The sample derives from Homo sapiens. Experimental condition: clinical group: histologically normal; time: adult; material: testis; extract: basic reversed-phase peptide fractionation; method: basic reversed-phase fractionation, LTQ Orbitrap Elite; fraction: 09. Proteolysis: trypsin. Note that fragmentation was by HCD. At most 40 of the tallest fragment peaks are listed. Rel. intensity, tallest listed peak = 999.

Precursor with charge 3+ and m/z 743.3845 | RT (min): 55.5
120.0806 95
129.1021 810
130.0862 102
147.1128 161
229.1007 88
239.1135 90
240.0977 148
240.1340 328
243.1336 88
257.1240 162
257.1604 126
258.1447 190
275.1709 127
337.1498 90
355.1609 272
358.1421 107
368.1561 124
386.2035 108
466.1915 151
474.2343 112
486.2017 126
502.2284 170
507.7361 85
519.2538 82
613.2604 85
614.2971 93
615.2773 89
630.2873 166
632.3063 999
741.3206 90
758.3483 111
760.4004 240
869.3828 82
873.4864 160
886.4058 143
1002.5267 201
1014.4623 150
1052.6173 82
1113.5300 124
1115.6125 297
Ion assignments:
ion	m/z
y1+ +K	147.11
y2+ +Q	275.17
y5+ +PME	632.31
y6+ +K	760.40
y7+ +L	873.49
y8+ +E	1002.53
y9+ +L	1115.61
b2+ +[Gln->pyro-Glu]-QK	240.13
b3+ +D	355.16
b4+ +F	502.23
b5+ +Q	630.29
b6+ +Q	758.35
b7+ +Q	886.41
b8+ +Q	1014.46
b8++	507.74
b9+ +V	1113.53
y1-H2O+	129.10
y1-NH3+	130.09
y2-H2O+	257.16
y2-NH3+	258.14
y3-H2O+	386.20
y5-H2O+	614.30
y5-NH3+	615.28
b3-H2O+	337.15
b5-NH3+	613.26
b6-NH3+	741.32
b7-NH3+	869.38
a4+	474.23
internal PM	229.10
internal LE	243.13
internal QQ	257.12
internal PME	358.14
internal PMEQ	486.20
internal KDFQ	519.25
Imm-F	120.08
Best hit: [Gln->pyro-Glu]-QKDFQQQQVLELKPMEQK
ID confidence: secure
Monoisotopic mass: 2227.1307 Da
Bond coverage: 14 of 17
Residues whose order the peaks leave open: Q1-K2, P14-E16